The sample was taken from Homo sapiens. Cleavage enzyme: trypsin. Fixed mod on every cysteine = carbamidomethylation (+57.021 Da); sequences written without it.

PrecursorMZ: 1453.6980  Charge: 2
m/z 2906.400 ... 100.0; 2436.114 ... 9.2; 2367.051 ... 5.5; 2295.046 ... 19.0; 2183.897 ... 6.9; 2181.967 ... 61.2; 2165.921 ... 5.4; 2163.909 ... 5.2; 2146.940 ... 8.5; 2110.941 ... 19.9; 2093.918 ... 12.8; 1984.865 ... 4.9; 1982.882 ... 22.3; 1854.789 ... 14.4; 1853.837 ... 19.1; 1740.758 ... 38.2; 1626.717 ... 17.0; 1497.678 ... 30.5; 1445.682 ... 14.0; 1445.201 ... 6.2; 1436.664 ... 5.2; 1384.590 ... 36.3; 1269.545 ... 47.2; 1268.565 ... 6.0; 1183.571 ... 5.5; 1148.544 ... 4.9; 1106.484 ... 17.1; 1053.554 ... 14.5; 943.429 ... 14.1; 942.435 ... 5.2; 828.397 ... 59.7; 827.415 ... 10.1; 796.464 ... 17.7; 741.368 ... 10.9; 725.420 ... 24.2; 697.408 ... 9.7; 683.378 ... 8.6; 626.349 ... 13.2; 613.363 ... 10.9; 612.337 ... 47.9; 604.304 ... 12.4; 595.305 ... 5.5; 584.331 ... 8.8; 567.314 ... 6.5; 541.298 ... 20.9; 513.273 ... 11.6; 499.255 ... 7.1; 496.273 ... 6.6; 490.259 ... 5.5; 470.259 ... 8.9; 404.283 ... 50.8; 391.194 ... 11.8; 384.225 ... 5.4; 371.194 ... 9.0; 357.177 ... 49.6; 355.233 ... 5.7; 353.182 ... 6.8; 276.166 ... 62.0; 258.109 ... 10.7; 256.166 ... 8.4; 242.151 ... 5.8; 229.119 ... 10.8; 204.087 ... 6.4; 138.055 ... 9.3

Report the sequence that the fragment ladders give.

The precursor appears at m/z 1453.6980 with charge 2+; its neutral mass is 2905.381 Da.

The y ions, taken from the C-terminus, build up from water plus a proton (19.018):
y2 276.166: +257.148 = perhaps E + K, or R + T (order unknown)
y3 391.194: +115.028 = perhaps D
y4 490.259: +99.065 = V
y5 604.304: +114.045 = N
y6 741.368: +137.064 = H
y7 828.397: +87.029 = S
y8 943.429: +115.032 = D
y9 1106.484: +163.055 = Y
y10 1269.545: +163.061 = Y
y11 1384.590: +115.045 = D
y12 1497.678: +113.088 = L/I
y13 1626.717: +129.039 = E
y14 1740.758: +114.041 = N
y15 1853.837: +113.079 = L/I
y16 1982.882: +129.045 = E
y17 2110.941: +128.059 = Q
y18 2181.967: +71.026 = A
y19 2295.046: +113.079 = L/I
Whole peptide (MH+) minus the last y ion: 611.34 = an unresolved gap

The b series goes from the N-terminus, and its starting value is a proton (1.007):
b2 229.119: +228.112 = perhaps D + L/I, or E + V, or M + P (order unknown)
b3 357.177: +128.058 = Q
b4 470.259: +113.082 = L/I
b5 541.298: +71.039 = A
b6 612.337: +71.039 = A
b7 725.420: +113.083 = L/I
b8 796.464: +71.044 = A
b10 1053.554: +257.090 = perhaps C(+57.02) + P, or E + Q (order unknown)

Sequence with mass gaps: [gap 228.112]QLAALAQELNELDYYDSHNV[gap 115.028][gap 257.148]. Mass does not tell L from I, so L stands for either.

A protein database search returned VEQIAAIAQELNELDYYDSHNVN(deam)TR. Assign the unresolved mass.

228.112 = VE (calculated 228.111)
115.028 = N(deam) (calculated 115.027)
257.148 = TR (calculated 257.149)
Its calculated mass is 2905.373 Da, and the precursor gives 2905.381.

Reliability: secure, 99%
Peak identities:
229.119	b2
242.151	internal QI
256.166	internal IAA
258.109	internal EQ
276.166	y2
353.182	internal EQI-18
357.177	b3
371.194	internal EQI
384.225	internal QIAA
391.194	y3
470.259	b4
490.259	y4
541.298	b5
595.305	b6-17
604.304	y5
612.337	b6
725.420	b7
741.368	y6
796.464	b8
828.397	y7
943.429	y8
1053.554	b10
1106.484	y9
1183.571	y20^2
1269.545	y10
1384.590	y11
1445.201	prec-17^2
1497.678	y12
1626.717	y13
1740.758	y14
1853.837	y15
1982.882	y16
2093.918	y17-17
2110.941	y17
2181.967	y18
2295.046	y19
2906.400	prec